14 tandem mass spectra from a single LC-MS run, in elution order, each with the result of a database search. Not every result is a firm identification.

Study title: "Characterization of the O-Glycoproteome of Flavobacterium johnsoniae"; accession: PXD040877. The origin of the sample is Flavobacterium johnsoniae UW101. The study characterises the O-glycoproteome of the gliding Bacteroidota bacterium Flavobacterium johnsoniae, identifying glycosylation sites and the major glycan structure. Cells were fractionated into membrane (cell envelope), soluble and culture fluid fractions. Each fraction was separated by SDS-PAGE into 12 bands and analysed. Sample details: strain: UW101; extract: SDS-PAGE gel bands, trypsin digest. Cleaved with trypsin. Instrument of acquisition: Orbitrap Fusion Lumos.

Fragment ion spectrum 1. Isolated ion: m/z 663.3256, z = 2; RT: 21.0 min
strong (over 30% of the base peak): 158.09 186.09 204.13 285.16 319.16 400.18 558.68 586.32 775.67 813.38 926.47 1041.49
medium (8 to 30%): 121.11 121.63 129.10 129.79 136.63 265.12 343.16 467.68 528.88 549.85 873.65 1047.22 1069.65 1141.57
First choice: NAVDIGSNHVN(deam)GK [firm, 98%]
Modifications: deamidation on N11
Share of listed intensity explained: 61%
Bonds covered: 6 of 12
Precursor neutral mass: 1324.637 Da
Peak identities: {"204.13": "y2", "319.16": "y3", "813.38": "y8", "926.47": "y9", "1041.49": "y10", "186.09": "b2", "285.16": "b3", "400.18": "b4", "129.10": "y1-18", "158.09": "a2"}

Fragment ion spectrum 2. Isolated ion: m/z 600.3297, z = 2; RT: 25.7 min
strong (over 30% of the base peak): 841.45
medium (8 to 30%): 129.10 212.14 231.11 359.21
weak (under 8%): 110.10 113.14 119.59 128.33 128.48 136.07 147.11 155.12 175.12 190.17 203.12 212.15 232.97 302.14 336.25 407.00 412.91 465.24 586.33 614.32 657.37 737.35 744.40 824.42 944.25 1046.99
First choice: (+26)-FGKPSAPSNLR [good, 85%]
Modifications: an acetaldehyde adduct on the N-terminus
Share of listed intensity explained: 61%
Bonds covered: 6 of 10
Precursor neutral mass: 1198.645 Da
Peak identities: {"175.12": "y1", "586.33": "y5", "657.37": "y6", "744.40": "y7", "841.45": "y8", "231.11": "b2", "359.21": "b3", "614.32": "b6", "824.42": "y8-17", "203.12": "a2"}

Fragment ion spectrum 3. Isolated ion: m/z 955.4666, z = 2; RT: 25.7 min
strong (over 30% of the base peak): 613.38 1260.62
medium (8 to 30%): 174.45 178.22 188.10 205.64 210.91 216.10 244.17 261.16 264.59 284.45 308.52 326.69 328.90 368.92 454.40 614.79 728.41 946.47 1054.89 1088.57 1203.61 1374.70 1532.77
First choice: NTYGTLGDGTTTN(deam)NRVPK [good, 90%]
Modifications: deamidation on N13
Share of listed intensity explained: 58%
Bonds covered: 7 of 17
Precursor neutral mass: 1908.919 Da
Peak identities: {"244.17": "y2", "613.38": "y5", "728.41": "y6", "1088.57": "y10", "1203.61": "y11", "1260.62": "y12", "216.10": "b2", "188.10": "a2", "946.47": "precursor-18^2"}

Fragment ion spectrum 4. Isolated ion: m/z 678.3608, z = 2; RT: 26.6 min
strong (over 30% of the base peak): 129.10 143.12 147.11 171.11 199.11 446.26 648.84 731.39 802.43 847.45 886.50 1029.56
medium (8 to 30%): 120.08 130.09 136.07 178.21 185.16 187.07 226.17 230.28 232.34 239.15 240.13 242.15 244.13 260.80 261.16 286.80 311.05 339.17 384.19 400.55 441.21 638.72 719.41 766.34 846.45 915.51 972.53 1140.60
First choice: (+26)-TAQGGLAPTSPTTK [fair, 80%]
Precursor neutral mass: 1354.707 Da
Peak identities: {"147.11": "y1", "446.26": "y4", "731.39": "y7", "802.43": "y8", "915.51": "y9", "972.53": "y10", "1029.56": "y11", "199.11": "b2", "384.19": "b4", "441.21": "b5", "129.10": "y1-18", "130.09": "y1-17", "171.11": "a2", "242.15": "internal-GLA"}

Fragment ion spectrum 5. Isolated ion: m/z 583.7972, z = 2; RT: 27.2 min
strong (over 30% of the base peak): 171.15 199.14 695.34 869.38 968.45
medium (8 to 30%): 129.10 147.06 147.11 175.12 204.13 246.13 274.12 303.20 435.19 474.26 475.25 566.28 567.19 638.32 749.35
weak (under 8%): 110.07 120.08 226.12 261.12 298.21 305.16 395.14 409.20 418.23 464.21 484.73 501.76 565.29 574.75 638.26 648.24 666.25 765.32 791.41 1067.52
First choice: VVVC(pam)GYGDVGK [good, 90%]
Modifications: propionamide on C4
Share of listed intensity explained: 78%
Bonds covered: 10 of 10
Precursor neutral mass: 1165.580 Da
Peak identities: {"147.11": "y1", "204.13": "y2", "303.20": "y3", "418.23": "y4", "475.25": "y5", "638.32": "y6", "695.34": "y7", "869.38": "y8", "435.19": "y8^2", "968.45": "y9", "484.73": "y9^2", "1067.52": "y10", "199.14": "b2", "298.21": "b3", "129.10": "y1-18", "171.15": "a2", "246.13": "internal-VC(pam)-28", "274.12": "internal-VC(pam)", "395.14": "internal-C(pam)GY"}

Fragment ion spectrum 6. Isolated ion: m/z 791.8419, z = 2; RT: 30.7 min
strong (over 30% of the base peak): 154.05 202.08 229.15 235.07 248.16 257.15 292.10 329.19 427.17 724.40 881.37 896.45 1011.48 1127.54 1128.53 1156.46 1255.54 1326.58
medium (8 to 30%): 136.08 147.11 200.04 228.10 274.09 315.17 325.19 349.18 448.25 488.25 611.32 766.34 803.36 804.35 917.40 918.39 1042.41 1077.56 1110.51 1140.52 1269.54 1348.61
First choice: SM(ox)GYPLNYYDN(deam)TK [tentative, 55%]; alternatively SM(ox)GYPLN(deam)YYDNTK [tentative, 40%]
Localization is not certain.
Precursor neutral mass: 1581.669 Da
Peak identities under the best match: {"147.11": "y1", "248.16": "y2", "804.35": "y6", "918.39": "y7", "1128.53": "y9", "1348.61": "y11", "235.07": "b2", "292.10": "b3", "1110.51": "y9-18", "228.10": "b3-64", "274.09": "b3-18", "325.19": "internal-PLN", "488.25": "internal-YPLN", "766.34": "internal-PLNYYD", "136.08": "immonium Y"}

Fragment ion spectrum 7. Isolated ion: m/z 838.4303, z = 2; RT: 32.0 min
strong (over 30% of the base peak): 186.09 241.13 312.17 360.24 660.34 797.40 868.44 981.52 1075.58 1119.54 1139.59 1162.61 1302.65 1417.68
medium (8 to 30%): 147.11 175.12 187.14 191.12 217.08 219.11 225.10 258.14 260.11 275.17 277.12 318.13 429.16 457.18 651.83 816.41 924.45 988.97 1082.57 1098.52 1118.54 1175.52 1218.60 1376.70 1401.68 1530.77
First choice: no reliable match
Precursor neutral mass: 1674.846 Da

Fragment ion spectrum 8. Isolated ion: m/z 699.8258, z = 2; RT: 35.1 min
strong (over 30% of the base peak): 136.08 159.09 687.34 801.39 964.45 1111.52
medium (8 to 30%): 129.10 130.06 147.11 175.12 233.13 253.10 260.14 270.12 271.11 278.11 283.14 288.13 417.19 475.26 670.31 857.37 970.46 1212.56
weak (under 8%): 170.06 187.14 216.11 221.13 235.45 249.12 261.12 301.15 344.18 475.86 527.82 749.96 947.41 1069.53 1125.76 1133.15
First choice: WTFYNPDNSVR [firm, 99%]
Modifications: none
Share of listed intensity explained: 76%
Bonds covered: 7 of 10
Precursor neutral mass: 1397.637 Da
Peak identities: {"175.12": "y1", "475.26": "y4", "687.34": "y6", "344.18": "y6^2", "801.39": "y7", "964.45": "y8", "1111.52": "y9", "1212.56": "y10", "288.13": "b2", "670.31": "y6-17", "270.12": "b2-18", "417.19": "b3-18", "260.14": "a2", "221.13": "internal-TF-28", "249.12": "internal-TF", "278.11": "internal-YN", "283.14": "internal-NSV-18", "301.15": "internal-NSV", "136.08": "immonium Y", "159.09": "immonium W"}

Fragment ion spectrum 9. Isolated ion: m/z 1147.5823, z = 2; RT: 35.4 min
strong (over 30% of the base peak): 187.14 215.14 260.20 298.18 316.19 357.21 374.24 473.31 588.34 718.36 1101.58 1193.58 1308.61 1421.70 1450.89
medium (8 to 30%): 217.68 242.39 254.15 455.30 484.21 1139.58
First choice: TLTVDTNKIDFANTGN(deam)DVNIK [fair, 80%]; alternatively TLTVDTNKIDFAN(deam)TGNDVNIK [speculative, 5%]
Localization is not certain.
Precursor neutral mass: 2293.150 Da
Peak identities under the best match: {"260.20": "y2", "374.24": "y3", "473.31": "y4", "588.34": "y5", "1193.58": "y11", "1308.61": "y12", "1421.70": "y13", "215.14": "b2", "316.19": "b3", "1101.58": "b10", "357.21": "y3-17", "455.30": "y4-18", "298.18": "b3-18", "187.14": "a2"}

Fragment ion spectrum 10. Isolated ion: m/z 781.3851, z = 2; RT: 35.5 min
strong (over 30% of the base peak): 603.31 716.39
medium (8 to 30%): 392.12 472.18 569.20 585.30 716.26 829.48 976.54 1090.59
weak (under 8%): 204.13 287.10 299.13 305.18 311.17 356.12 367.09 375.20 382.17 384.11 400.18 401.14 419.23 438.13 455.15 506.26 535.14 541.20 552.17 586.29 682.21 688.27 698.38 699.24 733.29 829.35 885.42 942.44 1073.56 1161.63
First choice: N(deam)GNNANFILPSNTGK [tentative, 50%]; alternatively NGN(deam)NANFILPSNTGK [tentative, 40%]
Localization is not certain.
Precursor neutral mass: 1560.756 Da
Peak identities under the best match: {"204.13": "y2", "305.18": "y3", "419.23": "y4", "506.26": "y5", "603.31": "y6", "716.39": "y7", "829.48": "y8", "976.54": "y9", "1090.59": "y10", "1161.63": "y11", "287.10": "b3", "401.14": "b4", "472.18": "b5", "733.29": "b7", "585.30": "y6-18", "586.29": "y6-17", "698.38": "y7-18", "1073.56": "y10-17", "384.11": "b4-17", "455.15": "b5-17", "569.20": "b6-17", "716.26": "b7-17", "829.35": "b8-17", "942.44": "b9-17", "299.13": "internal-PSN", "375.20": "internal-NFI", "400.18": "internal-PSNT"}

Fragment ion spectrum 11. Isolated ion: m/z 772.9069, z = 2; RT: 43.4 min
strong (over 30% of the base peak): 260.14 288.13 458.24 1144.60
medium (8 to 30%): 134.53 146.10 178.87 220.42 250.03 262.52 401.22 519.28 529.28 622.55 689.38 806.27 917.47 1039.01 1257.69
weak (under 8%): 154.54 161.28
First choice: (+26)-FNIGAVNNGIVDGTK [good, 85%]
Modifications: an acetaldehyde adduct on the N-terminus
Share of listed intensity explained: 74%
Bonds covered: 7 of 14
Precursor neutral mass: 1543.799 Da
Peak identities: {"519.28": "y5", "689.38": "y7", "917.47": "y9", "1144.60": "y12", "288.13": "b2", "401.22": "b3", "458.24": "b4", "529.28": "b5", "146.10": "a1", "260.14": "a2"}

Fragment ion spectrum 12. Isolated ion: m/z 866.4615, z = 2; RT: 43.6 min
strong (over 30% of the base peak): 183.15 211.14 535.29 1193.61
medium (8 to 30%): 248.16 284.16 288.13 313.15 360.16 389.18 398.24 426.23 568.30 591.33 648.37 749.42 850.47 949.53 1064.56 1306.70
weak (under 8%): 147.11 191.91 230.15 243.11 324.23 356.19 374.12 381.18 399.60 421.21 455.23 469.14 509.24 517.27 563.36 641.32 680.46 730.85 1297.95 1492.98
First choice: SGAPLIEDVTTLPW(kyn)TK [good, 90%]
Modifications: oxidation to kynurenine on W14
Share of listed intensity explained: 78%
Bonds covered: 11 of 15
Precursor neutral mass: 1730.908 Da
Peak identities: {"147.11": "y1", "248.16": "y2", "535.29": "y4", "648.37": "y5", "749.42": "y6", "850.47": "y7", "949.53": "y8", "1064.56": "y9", "1193.61": "y10", "1306.70": "y11", "313.15": "b4", "426.23": "b5", "230.15": "y2-18", "421.21": "y3-17", "517.27": "y4-18", "398.24": "a5", "183.15": "internal-PL-28", "211.14": "internal-PL", "288.13": "internal-PW(kyn)", "324.23": "internal-PLI", "389.18": "internal-PW(kyn)T", "568.30": "internal-PLIED"}

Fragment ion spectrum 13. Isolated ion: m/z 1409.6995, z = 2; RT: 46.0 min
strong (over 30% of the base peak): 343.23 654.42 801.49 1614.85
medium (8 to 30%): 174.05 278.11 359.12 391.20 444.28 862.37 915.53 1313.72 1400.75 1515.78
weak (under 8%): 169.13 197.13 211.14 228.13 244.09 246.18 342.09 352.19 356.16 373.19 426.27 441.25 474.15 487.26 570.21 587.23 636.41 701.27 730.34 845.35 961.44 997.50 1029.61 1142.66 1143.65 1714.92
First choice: W(kyn)SLLNEDDQVVDSGNNLNFPITPVK [good, 90%]
Modifications: oxidation to kynurenine on W1
Share of listed intensity explained: 83%
Bonds covered: 13 of 24
Precursor neutral mass: 2817.384 Da
Peak identities: {"246.18": "y2", "343.23": "y3", "444.28": "y4", "654.42": "y6", "801.49": "y7", "915.53": "y8", "1142.66": "y10", "1313.72": "y12", "1400.75": "y13", "1515.78": "y14", "1614.85": "y15", "278.11": "b2", "391.20": "b3", "426.27": "y4-18", "636.41": "y6-18", "373.19": "b3-18", "730.34": "b6-17", "169.13": "internal-PV-28", "197.13": "internal-PV", "211.14": "internal-PI", "228.13": "internal-LN", "244.09": "internal-NE", "359.12": "internal-NED", "474.15": "internal-NEDD", "1143.65": "y10 M+1"}

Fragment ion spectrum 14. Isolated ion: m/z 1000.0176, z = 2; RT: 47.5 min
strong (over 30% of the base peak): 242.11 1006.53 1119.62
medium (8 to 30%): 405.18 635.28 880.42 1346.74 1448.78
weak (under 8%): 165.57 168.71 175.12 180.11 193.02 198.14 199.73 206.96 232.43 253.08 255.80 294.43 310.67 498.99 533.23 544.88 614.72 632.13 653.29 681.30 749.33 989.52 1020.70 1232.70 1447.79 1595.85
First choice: (+26)-SQYFTNLLPGTYNVTVR [good, 85%]
Modifications: an acetaldehyde adduct on the N-terminus
Share of listed intensity explained: 71%
Bonds covered: 8 of 16
Precursor neutral mass: 1998.021 Da
Peak identities: {"175.12": "y1", "1006.53": "y9", "1119.62": "y10", "1232.70": "y11", "1346.74": "y12", "1447.79": "y13", "242.11": "b2", "405.18": "b3", "653.29": "b5", "880.42": "b7", "635.28": "b5-18", "749.33": "b6-18", "533.23": "internal-PGTYN"}